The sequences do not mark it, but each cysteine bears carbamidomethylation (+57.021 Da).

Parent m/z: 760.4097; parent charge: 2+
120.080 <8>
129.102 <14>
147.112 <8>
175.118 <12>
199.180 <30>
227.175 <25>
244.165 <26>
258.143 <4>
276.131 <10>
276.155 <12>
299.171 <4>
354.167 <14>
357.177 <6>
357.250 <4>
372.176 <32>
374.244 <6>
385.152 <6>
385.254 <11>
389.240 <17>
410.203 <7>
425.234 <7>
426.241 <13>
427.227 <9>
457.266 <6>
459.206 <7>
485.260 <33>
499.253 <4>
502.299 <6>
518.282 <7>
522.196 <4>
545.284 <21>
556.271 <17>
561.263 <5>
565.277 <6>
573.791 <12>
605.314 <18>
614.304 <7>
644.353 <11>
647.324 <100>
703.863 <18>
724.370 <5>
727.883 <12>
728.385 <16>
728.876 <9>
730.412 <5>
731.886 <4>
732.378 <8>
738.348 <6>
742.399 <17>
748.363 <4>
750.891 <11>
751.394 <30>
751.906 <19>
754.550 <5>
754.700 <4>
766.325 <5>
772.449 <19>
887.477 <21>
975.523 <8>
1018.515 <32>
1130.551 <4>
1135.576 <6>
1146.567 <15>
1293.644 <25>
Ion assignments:
120.080,Imm-F
175.118,y1
199.180,a2
227.175,b2
276.131,internal FQ
374.244,b3
385.254,y3
502.299,b4
522.196,internal FQMD
545.284,y4
565.277,y9-NH3++
573.791,y9++
644.353,y5
647.324,y10++
703.863,y11++
748.363,b6
751.394,precursor-H2O++
751.906,precursor-NH3++
772.449,y6
887.477,y7
975.523,b8
1018.515,y8
1135.576,b9
1146.567,y9
1293.644,y10
Shortlist:
#1 IIFQMDKVCPIR (99%)
Mods: only the fixed ones; Neutral mass: 1518.805 Da

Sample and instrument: Fragmentation technique: HCD. These are synthetic peptides, not a digest.